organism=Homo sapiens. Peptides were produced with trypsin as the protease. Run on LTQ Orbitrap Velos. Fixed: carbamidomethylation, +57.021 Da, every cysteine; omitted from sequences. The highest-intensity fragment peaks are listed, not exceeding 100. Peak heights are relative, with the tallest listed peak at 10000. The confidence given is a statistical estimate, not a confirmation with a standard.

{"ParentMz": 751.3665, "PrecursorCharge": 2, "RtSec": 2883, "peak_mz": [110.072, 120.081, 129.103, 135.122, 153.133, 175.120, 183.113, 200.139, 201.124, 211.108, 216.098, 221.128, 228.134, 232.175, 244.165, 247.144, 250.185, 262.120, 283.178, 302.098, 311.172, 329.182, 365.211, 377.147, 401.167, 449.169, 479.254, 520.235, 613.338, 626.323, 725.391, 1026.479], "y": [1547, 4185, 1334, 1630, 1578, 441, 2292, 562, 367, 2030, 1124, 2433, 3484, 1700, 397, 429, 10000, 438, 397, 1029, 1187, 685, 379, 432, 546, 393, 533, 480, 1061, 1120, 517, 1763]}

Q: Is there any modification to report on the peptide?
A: Yes, namely a heavy SILAC label on K13.

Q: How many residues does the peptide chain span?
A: It has 13 residues.

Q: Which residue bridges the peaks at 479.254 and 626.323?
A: The separation is 147.069, consistent with phenylalanine (F) at residue mass 147.068.

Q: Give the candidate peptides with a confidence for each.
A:
1. LNTFGDEVFNDPK[Label:13C(6)]	99%

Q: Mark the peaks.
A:
- Imm-F, 120.081
- y(1)-H2O, 135.122
- y(1), 153.133
- a(2), 200.139
- b(2)-NH3, 211.108
- int. NT, 216.098
- b(2), 228.134
- y(2)-H2O, 232.175
- int. VF, 247.144
- y(2), 250.185
- int. FN, 262.120
- int. GDE, 302.098
- b(3)-H2O, 311.172
- b(3), 329.182
- y(3), 365.211
- int. FND, 377.147
- int. GDEV, 401.167
- int. FGDE, 449.169
- y(4), 479.254
- y(5), 626.323
- y(6), 725.391
- y(9), 1026.479

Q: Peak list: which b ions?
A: b2 and b3.

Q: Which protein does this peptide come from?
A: Laminin subunit gamma-1 (LAMC1, P11047), residues 256 to 268.

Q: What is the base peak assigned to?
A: The identity of the m/z 250.185 peak is y(2): the last 2 residues (PK), charge 1+.